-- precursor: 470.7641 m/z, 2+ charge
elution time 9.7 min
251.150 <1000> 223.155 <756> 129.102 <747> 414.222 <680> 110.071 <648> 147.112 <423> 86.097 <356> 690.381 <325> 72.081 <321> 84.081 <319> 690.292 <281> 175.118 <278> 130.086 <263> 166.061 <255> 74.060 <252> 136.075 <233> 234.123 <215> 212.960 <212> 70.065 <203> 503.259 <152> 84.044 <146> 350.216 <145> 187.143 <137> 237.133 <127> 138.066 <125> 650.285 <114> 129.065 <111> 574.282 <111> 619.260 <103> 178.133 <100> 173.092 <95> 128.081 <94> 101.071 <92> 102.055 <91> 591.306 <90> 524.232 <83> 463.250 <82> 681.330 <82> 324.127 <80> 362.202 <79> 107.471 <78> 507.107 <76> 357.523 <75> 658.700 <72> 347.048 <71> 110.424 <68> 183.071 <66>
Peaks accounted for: 72.081 = immonium V, 74.060 = immonium T, 84.044 = immonium Q-NH3, 84.081 = immonium K-NH3, 86.097 = immonium L/I, 101.071 = immonium Q, 110.071 = immonium H, 129.102 = y1-H2O, 130.086 = y1-NH3, 147.112 = y1, 173.092 = y4-NH3²⁺, 223.155 = a2, 237.133 = int HV, 251.150 = b2, 350.216 = b3, 362.202 = y4, 414.222 = y8²⁺, 463.250 = y5, 574.282 = y6-NH3, 591.306 = y6, 690.381 = y7
Call: LHVQTTGGK
Confidence: 0.99
Modifications: none
Monoisotopic mass: 939.5138 Da
Error: -0.1 ppm
Share of listed intensity explained: 67%
Bond coverage: 6 of 8
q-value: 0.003
Organism: Bos taurus
Order not shown by the fragments: T6-G8

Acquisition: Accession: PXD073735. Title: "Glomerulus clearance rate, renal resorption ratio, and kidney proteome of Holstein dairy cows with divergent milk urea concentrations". Species of origin: Bos taurus. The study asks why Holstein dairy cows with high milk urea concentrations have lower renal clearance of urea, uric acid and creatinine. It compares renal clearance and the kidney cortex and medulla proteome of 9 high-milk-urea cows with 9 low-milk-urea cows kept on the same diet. The sample: strain: German Holstein; material: kidney cortex and medulla; medium: total mixed ration, 15% crude protein. The protease used was trypsin. Measurements were performed with Q Exactive HF as the instrument.